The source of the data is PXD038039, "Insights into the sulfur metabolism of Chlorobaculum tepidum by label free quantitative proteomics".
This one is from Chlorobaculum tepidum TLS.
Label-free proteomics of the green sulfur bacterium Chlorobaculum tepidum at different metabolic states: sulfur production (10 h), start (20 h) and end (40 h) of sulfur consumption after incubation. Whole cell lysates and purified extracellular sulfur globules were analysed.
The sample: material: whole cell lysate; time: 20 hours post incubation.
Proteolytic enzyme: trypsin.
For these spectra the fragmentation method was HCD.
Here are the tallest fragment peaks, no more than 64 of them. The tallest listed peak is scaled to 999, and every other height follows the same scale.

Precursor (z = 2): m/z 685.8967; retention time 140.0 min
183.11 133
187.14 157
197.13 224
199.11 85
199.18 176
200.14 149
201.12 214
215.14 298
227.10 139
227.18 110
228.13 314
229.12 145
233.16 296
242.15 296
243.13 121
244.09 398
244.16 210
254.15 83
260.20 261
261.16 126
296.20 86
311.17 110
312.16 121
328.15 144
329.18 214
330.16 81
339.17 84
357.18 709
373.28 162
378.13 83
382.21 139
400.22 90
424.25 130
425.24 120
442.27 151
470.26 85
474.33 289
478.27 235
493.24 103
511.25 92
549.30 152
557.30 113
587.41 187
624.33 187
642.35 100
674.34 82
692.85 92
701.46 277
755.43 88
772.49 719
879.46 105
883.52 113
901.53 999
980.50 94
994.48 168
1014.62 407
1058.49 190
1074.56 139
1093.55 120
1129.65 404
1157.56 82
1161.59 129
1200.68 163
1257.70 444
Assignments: y8 at 901.53 | y7 at 772.49 | b4 at 357.18 | y12 at 1257.70 | y9 at 1014.62 | y10 at 1129.65 | internal-GAD at 244.09 | internal-NL at 228.13 | internal-LT at 215.14 | b3 at 242.15 | y4 at 474.33 | y6 at 701.46 | y2 at 260.20 | internal-LT-H2O at 197.13 | a4 at 329.18 | internal-DL-CO at 201.12 | y5 at 587.41 | internal-LI-CO at 199.18 | y11 at 1200.68 | y3 at 373.28 | internal-LT-CO at 187.14 | y8-H2O++ at 442.27 | internal-NL-CO at 200.14 | internal-DL at 229.12 | internal-LE at 243.13 | y8-H2O at 883.52 | internal-LI at 227.18 | b9-H2O at 879.46 | b10-H2O at 980.50 | internal-ANLT at 400.22 | b5 at 470.26 | b4-H2O at 339.17
Candidates: {"LGADLEANLTLIK": 0.99}
Molecular formula: C61H107N15O20 | Monoisotopic mass: 1369.7817 Da | Explained intensity: 67% | Bonds covered: 11 of 12 | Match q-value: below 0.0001 | Organism: Chlorobaculum tepidum